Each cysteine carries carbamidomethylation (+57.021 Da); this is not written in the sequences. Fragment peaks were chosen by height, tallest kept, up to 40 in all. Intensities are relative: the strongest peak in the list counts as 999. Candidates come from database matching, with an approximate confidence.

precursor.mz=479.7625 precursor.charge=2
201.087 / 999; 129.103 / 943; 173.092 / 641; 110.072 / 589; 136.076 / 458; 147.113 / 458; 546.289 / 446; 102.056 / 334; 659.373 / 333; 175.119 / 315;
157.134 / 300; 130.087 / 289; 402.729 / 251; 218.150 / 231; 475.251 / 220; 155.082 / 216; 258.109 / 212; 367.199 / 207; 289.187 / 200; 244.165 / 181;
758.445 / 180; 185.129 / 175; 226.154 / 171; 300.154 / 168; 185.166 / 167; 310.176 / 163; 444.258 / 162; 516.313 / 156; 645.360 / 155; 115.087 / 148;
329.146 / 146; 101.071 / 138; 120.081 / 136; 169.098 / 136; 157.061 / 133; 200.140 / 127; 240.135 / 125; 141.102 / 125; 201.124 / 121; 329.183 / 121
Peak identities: y1 +K = 147.113; y2 +A = 218.150; y3 +A = 289.187; y5 +GE = 475.251; y6 +A = 546.289; y7 +L = 659.373; y8 +V = 758.445; b2 +AE = 201.087; b3 +V = 300.154; y1-H2O = 129.103; y1-NH3 = 130.087; y2-H2O = 200.140; y2-NH3 = 201.124; a2 = 173.092; internal AGE = 258.109; internal AGEA = 329.146; imm(E) = 102.056
ID: AEVLAGEAAK (confidence 0.99)
Modifications: none; Calculated mass: 957.5131 Da; Matched intensity: 56%; Bond coverage: 7 of 9; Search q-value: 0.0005; Source protein: Glutathione S-transferase (NCU05706, Q7SBN2); Protein's organism: Neurospora crassa; Precursor neutral mass: 957.510 Da

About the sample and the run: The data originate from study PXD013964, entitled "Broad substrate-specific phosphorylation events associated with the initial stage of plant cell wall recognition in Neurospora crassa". Organism of origin: Neurospora crassa. Conditions of this sample: strain: FGSC 2489; genotype: wild type; medium: Vogel's salts, pre-grown on 2% sucrose; treatment: D-galacturonic acid + L-rhamnose; dose: 1 mM each; time: 2 minute. The proteins were cleaved with trypsin. Analysis was carried out on Q Exactive.